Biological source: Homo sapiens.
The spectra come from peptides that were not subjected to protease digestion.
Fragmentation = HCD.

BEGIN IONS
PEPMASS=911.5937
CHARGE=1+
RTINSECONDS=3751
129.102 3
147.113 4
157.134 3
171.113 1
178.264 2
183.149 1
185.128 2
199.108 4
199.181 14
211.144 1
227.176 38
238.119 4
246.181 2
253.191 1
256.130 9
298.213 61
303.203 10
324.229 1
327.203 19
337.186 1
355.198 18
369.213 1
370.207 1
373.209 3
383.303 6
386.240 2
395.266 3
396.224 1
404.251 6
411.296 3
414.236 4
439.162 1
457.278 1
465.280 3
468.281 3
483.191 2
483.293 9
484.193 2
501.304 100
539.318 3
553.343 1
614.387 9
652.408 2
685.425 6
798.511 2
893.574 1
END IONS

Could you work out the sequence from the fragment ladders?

The neutral mass calculated from the precursor m/z 911.5937 and charge 1+ is 910.586 Da.

y-ion series, C-terminus onward, starting at 19.018 (water plus a proton):
y1 147.113: +128.095 = K
y2 246.181: +99.068 = V
y3 303.203: +57.022 = G
y4 404.251: +101.048 = T
y5 501.304: +97.053 = P
y6 614.387: +113.083 = L/I
y7 685.425: +71.038 = A
y8 798.511: +113.086 = L/I
Step from the final y ion to the whole peptide (MH+): 113.08 = L/I

The b series goes from the N-terminus, and its starting value is a proton (1.007):
b2 227.176: +226.169 = a mass that would fit L/I + L/I
b3 298.213: +71.037 = A
b4 411.296: +113.083 = L/I

Peptide matched to the spectrum: IIAIPTGVK, computed mass 910.585 Da. Caveat: nothing in these steps tells L from I.

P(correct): 99%
What each peak is:
129.102 y1-H2O
147.113 y1
157.134 IA-CO internal
171.113 PT-CO internal
183.149 IP-CO internal
185.128 IA internal
199.108 PT internal
199.181 a2
211.144 IP internal
227.176 b2
238.119 PTG-H2O internal
246.181 y2
256.130 PTG internal
298.213 b3
303.203 y3
355.198 PTGV internal
369.213 IPTG internal
383.303 a4
386.240 y4-H2O
395.266 IAIP internal
404.251 y4
411.296 b4
483.293 y5-H2O
501.304 y5
614.387 y6
685.425 y7
798.511 y8
893.574 p-H2O